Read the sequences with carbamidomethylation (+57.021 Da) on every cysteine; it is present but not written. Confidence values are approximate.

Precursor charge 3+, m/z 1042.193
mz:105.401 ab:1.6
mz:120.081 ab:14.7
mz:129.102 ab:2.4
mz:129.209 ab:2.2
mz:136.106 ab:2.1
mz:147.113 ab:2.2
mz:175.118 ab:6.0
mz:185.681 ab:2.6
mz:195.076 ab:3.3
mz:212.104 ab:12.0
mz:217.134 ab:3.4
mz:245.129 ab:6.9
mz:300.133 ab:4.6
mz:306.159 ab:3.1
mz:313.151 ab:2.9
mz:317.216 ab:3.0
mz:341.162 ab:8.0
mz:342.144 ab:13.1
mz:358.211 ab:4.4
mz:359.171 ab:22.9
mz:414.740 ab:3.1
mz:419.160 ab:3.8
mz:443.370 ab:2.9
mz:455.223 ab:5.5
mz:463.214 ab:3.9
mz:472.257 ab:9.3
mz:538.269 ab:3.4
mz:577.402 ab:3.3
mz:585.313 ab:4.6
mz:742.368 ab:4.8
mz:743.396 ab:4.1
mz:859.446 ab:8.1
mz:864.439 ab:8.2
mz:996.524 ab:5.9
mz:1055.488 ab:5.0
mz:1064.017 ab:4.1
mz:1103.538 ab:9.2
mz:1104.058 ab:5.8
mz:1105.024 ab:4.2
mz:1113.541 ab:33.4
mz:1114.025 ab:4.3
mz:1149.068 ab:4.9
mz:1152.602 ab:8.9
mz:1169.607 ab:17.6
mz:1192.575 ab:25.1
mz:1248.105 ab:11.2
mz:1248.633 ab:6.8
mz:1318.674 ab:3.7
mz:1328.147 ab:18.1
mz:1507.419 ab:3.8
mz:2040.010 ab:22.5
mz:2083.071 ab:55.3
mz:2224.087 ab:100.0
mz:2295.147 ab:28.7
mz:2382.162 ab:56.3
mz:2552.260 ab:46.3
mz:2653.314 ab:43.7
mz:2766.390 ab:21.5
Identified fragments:
2224.087	y21
2382.162	y23
2552.260	y25
2653.314	y26
2295.147	y22
359.171	b3
2040.010	y19
2766.390	y27
1169.607	y10
120.081	immonium F
342.144	b3-NH3
212.104	b2
1248.105	y24++
472.257	b4
1103.538	y21-H2O++
1152.602	y10-NH3
864.439	y16++
859.446	y7
341.162	b3-H2O
245.129	internal-PF
175.118	y1
455.223	b4-NH3
742.368	y14++
585.313	y10++
358.211	internal-PFL
743.396	b7
1064.017	y20++
217.134	internal-PF-CO
195.076	b2-NH3
306.159	y2
313.151	internal-PTN
Putative peptide: NPFLTGLSAPSPTNPFGAGEPGRPTLNQMR (0.99)
Modified residues: none
Calculated monoisotopic mass: 3123.5560 Da
Explained intensity: 70%
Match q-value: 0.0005
Measured neutral mass: 3123.557 Da
Order not shown by the fragments: N1-P2, P12-N14, P15-F16, G17-E20, P21-R23, P24-Q28

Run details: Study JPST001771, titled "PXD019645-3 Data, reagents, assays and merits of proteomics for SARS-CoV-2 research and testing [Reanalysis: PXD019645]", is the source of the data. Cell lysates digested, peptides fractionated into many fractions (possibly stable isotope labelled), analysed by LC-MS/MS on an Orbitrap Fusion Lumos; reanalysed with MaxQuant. Recorded for this sample: material: cells. Enzymatic digestion was performed using trypsin. MS instrument: Orbitrap Fusion Lumos.